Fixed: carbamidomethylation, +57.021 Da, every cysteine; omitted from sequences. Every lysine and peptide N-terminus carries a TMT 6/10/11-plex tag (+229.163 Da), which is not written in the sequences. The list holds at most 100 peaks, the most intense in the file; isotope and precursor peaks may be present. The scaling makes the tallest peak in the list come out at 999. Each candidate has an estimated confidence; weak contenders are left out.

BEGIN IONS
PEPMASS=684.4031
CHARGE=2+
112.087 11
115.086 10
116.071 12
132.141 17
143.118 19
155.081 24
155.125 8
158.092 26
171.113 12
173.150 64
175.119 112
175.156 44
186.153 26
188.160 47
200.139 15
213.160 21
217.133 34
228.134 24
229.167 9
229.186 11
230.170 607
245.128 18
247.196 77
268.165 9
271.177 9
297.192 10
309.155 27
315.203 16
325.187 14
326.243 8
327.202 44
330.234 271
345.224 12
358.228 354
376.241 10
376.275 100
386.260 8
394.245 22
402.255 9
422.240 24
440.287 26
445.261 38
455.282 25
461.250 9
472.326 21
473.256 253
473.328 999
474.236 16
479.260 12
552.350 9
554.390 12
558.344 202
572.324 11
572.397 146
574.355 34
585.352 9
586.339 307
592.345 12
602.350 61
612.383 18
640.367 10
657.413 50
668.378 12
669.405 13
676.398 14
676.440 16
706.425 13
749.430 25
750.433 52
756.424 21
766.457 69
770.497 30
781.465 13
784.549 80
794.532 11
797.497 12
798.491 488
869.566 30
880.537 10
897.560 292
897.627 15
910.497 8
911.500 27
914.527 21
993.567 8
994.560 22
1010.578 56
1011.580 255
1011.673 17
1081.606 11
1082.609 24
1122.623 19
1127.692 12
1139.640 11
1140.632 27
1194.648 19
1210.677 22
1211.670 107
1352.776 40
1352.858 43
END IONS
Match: QPFPGPGLGIR (confidence 99%)
Formula: C61[13C]4H103N16[15N]O15 | Theoretical neutral mass: 1366.7924 Da | Error: -0.6 ppm | Explained intensity: 27% | Bond coverage: 8 of 10 | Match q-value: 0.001 | Protein: GMP synthase [glutamine-hydrolyzing] (guaA, P64296) | Location: 389-399 | Neutral mass: 1366.792 Da | Residues whose order the peaks leave open: P6-G7, G9-I10
Annotated peaks: 175.119: y1, 345.224: y3, 612.383: y6, 669.405: y7, 766.457: y8, 1010.578: y10, 358.228: b1, 455.282: b2, 602.350: b3, 756.424: b5, 910.497: b7, 158.092: y1-NH3, 271.177: y2-NH3, 749.430: y8-NH3, 330.234: a1, 574.355: a3, 112.087: R-NH3 immonium, 230.170: tag ion

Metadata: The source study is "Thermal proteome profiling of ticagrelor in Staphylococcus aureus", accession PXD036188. The sample was taken from Staphylococcus aureus. Cells or lysate treated with ticagrelor doses, heated across a temperature range; soluble protein collected, processed by modified SP3, trypsin-digested, TMT-labelled, analysed by shotgun LC-MS/MS on a Q Exactive Orbitrap. The digestion used trypsin. Instrument: Q Exactive.